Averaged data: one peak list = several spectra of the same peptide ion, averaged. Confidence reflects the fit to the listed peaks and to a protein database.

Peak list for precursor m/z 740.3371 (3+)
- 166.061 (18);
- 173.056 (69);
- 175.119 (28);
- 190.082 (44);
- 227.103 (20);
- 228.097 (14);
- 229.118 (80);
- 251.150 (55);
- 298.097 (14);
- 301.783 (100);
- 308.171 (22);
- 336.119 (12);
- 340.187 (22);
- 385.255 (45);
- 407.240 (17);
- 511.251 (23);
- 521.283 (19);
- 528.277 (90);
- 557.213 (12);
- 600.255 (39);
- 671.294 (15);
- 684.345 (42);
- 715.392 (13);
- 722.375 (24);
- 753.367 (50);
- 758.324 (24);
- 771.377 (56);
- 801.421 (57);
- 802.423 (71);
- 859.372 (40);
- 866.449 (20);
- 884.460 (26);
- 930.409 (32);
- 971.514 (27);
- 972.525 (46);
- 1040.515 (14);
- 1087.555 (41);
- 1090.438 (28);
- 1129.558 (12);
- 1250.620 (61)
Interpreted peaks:
- y2, 190.082
- y5, 600.255
- y6, 671.294
- y7, 758.324
- y8, 859.372
- y9, 930.409
- y10, 1090.438
- b2, 251.150
- b3, 308.171
- b4, 407.240
- b5, 521.283
- b6, 684.345
- b7, 771.377
- b8, 884.460
- b11, 1129.558
- y2-17, 173.056
- b7-18, 753.367
- b8-18, 866.449
- b10-18, 1040.515
- int(HC(+57.02)), 298.097
Potential peptides:
1) IHGVNYSISSAC(+57.02)ATSAHC(+57.02)IGN [0.99]
Modifications: carbamidomethylation on C12 and carbamidomethylation on C18
Elemental formula: C91H143N29O32S2
Theoretical neutral mass: 2217.9895 Da
Explained intensity: 44%
Cleavages seen: 14 of 20
Source protein: 3-oxoacyl-[acyl-carrier-protein] synthase 1 (fabB, P0A953)
Species: Escherichia coli
Order taken from the database: I1-H2, S9-A11, H17-I19, G20-N21

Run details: The biological material was derived from Escherichia coli. Ion dissociation was performed by HCD.